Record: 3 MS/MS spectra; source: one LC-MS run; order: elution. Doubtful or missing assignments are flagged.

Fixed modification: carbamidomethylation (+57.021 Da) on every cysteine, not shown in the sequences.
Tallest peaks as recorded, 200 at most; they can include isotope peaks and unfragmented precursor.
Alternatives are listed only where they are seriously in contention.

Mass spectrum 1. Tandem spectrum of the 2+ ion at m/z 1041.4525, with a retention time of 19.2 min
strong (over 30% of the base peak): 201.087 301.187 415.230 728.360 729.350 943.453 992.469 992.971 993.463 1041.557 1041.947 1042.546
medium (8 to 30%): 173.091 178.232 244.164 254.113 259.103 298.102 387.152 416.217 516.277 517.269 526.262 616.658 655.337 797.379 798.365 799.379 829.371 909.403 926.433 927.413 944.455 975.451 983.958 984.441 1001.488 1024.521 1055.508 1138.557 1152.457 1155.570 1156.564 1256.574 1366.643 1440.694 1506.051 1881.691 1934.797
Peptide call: AEADASGNLTKES[Phospho]PDTNGPK
Probability: 99%
Ion assignments: 173.091 = a2; 201.087 = b2; 244.164 = y2; 254.113 = b3-H2O; 259.103 = internal SGN; 301.187 = y3; 387.152 = b4; 415.230 = y4; 516.277 = y5; 728.360 = y7; 797.379 = y8-H3PO4; 829.371 = b9; 926.433 = y9-H3PO4; 992.469 = prec-H3PO4 2+; 992.971 = prec-H3PO4 2+ isotope; 1155.570 = y11-H3PO4; 1156.564 = y11-H3PO4 isotope; 1256.574 = b13-H3PO4; 1366.643 = y12

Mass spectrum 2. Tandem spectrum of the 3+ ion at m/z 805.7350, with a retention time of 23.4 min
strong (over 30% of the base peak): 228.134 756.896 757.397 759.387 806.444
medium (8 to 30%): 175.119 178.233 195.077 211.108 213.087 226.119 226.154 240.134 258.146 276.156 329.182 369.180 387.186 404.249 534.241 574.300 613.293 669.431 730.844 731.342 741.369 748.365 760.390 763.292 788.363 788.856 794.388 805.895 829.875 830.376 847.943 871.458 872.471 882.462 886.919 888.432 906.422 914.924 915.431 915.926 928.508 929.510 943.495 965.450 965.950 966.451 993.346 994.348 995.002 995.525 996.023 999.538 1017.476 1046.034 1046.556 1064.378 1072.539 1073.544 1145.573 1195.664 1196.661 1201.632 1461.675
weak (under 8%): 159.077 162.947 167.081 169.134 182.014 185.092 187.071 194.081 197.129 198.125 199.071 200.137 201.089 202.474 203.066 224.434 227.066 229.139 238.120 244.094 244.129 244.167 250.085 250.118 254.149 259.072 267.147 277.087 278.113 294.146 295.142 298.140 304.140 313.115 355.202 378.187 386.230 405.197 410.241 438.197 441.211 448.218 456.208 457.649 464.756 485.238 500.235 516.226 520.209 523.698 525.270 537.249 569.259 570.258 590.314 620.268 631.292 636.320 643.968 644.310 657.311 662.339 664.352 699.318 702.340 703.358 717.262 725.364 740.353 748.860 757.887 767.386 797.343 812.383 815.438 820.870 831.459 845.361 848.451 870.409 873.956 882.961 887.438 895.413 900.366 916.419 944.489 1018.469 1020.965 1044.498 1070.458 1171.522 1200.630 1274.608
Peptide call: VQTPQS[Phospho]PHQHPVAPGAIADKEK
Probability: 99%
Ion assignments: 200.137 = a2; 211.108 = b2-NH3; 228.134 = b2; 229.139 = b2 isotope; 258.146 = y2-H2O; 276.156 = y2; 329.182 = b3; 404.249 = y3; 464.756 = y9 2+; 590.314 = y5; 812.383 = b15-H2O 2+; 831.459 = y8; 847.943 = y16 2+; 848.451 = y16 2+ isotope; 882.462 = y17-H3PO4 2+; 882.961 = y17-H3PO4 2+ isotope; 928.508 = y9; 929.510 = y9 isotope; 999.538 = y10; 1195.664 = y12; 1196.661 = y12 isotope

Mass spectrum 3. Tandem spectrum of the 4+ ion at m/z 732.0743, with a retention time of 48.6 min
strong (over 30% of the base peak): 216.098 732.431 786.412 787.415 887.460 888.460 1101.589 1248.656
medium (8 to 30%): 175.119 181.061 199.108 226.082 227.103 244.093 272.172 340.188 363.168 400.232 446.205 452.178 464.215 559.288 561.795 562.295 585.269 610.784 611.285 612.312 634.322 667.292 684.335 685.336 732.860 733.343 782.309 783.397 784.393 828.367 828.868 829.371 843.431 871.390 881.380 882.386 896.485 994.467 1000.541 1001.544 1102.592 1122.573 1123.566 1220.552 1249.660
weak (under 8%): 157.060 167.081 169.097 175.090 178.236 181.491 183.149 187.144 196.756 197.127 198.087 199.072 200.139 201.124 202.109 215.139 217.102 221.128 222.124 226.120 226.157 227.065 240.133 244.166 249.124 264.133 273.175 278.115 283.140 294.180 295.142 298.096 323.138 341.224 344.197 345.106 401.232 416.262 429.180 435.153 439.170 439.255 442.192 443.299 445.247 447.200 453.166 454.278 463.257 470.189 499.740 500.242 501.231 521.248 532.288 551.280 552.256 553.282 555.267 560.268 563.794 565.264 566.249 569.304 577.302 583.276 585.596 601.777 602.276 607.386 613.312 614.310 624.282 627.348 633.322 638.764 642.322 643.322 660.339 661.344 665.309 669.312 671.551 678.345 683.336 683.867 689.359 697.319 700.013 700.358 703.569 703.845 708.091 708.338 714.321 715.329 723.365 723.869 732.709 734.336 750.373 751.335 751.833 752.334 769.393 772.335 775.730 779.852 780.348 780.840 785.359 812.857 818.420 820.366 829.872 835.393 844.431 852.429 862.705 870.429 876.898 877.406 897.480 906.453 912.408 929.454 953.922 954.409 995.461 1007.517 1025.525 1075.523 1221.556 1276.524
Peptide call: KPPAFYNSTS[Phospho]PPGPQFEESSHCPQR
Probability: 55%
Alternatives: KPPAFYNS[Phospho]TSPPGPQFEESSHCPQR (confidence 25%); KPPAFYNST[Phospho]SPPGPQFEESSHCPQR (confidence 10%)
Ion assignments for the leading candidate: 175.119 = y1; 226.157 = b2; 400.232 = y3; 401.232 = y3 isotope; 501.231 = y12 3+; 560.268 = y4; 638.764 = y10 2+; 697.319 = y5; 751.335 = y12 2+; 751.833 = y12 2+ isotope; 752.334 = y12 2+ 2nd isotope; 779.852 = y13 2+; 780.348 = y13 2+ isotope; 818.420 = b7; 828.367 = y14 2+; 828.868 = y14 2+ isotope; 829.371 = y14 2+ 2nd isotope; 829.872 = y14 2+ 3rd isotope; 871.390 = y7; 876.898 = y15 2+; 877.406 = y15 2+ isotope; 887.460 = b8-H2O; 888.460 = b8-H2O isotope; 954.409 = b17-H2O 2+; 1075.523 = b10-H3PO4; 1276.524 = y10
Probably co-isolated: SQFTITPGSEQIR/2 at m/z 732.38, with 216.098 = b2; 363.168 = b3; 416.262 = y3; 464.215 = b4; 577.302 = b5; 689.359 = y6; 786.412 = y7; 1000.541 = y9; 1101.589 = y10

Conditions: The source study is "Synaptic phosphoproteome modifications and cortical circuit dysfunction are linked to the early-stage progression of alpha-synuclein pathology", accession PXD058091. Source species: Mus musculus. Sample conditions: strain: C57; material: sensorimotor cortex homogenate; treatment: monomeric alpha-synuclein (control); time: 3 months post-injection; extract: phosphopeptide enrichment (PolyMAC). Protease: trypsin. The spectra come from Orbitrap Fusion Lumos, and fragmentation was by HCD.